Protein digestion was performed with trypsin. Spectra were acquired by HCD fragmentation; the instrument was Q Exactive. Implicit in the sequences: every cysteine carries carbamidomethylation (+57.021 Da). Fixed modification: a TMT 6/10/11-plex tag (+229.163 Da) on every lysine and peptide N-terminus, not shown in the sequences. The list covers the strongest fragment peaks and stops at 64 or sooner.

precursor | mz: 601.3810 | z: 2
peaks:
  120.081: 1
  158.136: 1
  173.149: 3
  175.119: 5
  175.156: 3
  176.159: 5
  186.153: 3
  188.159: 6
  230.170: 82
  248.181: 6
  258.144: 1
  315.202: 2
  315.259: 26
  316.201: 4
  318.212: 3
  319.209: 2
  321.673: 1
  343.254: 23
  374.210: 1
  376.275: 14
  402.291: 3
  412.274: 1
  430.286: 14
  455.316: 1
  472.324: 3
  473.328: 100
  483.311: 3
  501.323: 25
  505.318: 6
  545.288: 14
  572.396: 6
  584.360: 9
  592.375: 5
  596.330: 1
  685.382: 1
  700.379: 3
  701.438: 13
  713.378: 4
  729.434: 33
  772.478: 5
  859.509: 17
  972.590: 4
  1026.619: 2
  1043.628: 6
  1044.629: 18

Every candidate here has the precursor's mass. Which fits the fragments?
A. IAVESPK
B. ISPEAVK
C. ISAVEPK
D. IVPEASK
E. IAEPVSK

C - ISAVEPK. Matched b and y ions by option: 5 for A, 5 for B, 9 for C, 3 for D and 3 for E.

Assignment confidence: fairly confident
Annotated peaks: 230.170 = tag ion, 258.144 = int. SAV, 315.259 = a1, 343.254 = b1, 376.275 = y1, 402.291 = a2, 412.274 = b2-H2O, 430.286 = b2, 455.316 = y2-H2O, 473.328 = y2, 483.311 = b3-H2O, 501.323 = b3, 584.360 = y3-H2O, 592.375 = prec-H2O^2, 701.438 = y4, 729.434 = b5, 772.478 = y5, 859.509 = y6